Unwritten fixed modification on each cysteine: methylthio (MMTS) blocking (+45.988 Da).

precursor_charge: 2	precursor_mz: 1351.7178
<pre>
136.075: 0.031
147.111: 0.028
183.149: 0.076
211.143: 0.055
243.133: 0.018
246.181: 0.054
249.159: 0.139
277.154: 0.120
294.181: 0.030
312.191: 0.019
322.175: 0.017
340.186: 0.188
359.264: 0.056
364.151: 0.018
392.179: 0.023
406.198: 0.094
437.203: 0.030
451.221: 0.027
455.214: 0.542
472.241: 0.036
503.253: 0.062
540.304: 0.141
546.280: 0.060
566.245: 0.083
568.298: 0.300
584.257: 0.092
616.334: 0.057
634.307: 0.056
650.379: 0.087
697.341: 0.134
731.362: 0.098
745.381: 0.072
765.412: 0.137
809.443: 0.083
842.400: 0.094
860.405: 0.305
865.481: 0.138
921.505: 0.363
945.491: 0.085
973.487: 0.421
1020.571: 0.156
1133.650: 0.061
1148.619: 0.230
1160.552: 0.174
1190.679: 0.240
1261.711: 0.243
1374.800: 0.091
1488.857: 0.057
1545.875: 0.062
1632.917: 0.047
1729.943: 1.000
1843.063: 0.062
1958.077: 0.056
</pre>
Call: YIEPIEDIPSGNIAGLVGVDQYLVK
Estimated confidence: confident
Formula: C124H196N28O39 | Calculated mass: 2701.4214 Da | Intensity explained: 81% | Backbone bonds with an ion: 21 of 24 | Protein: Tr-type G domain-containing protein (HPBE_LOCUS10213, A0A183FR02) | Taxon: Heligmosomoides polygyrus
Annotation: y17 at 1729.943, int. PIED at 455.214, b8 at 973.487, y8 at 921.505, b7 at 860.405, int. PIEDI at 568.298, y12 at 1261.711, y11 at 1190.679, int. IEP at 340.186, y9 at 1020.571, a2 at 249.159, y17²⁺ at 865.481, y6 at 765.412, b2 at 277.154, b3 at 406.198, b7-H2O at 842.400, y13 at 1374.800, y5 at 650.379, a8 at 945.491, int. PI-CO at 183.149, b6 at 745.381, y15 at 1545.875, y18 at 1843.063, b4 at 503.253, y10 at 1133.650, b5 at 616.334, y14 at 1488.857, y3 at 359.264, y19 at 1958.077, int. PI at 211.143, y2 at 246.181, y16 at 1632.917, Y immonium at 136.075, y1 at 147.111, int. IE at 243.133, int. IEP-H2O at 322.175

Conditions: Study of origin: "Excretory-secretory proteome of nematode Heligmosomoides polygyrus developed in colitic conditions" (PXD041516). Sampled organism(s): Heligmosomoides polygyrus bakeri. Conditions of this sample: material: excretory-secretory products; time: L4 stage (6 days post infection). Cleavage enzyme: trypsin. Instrument = LTQ Orbitrap Elite.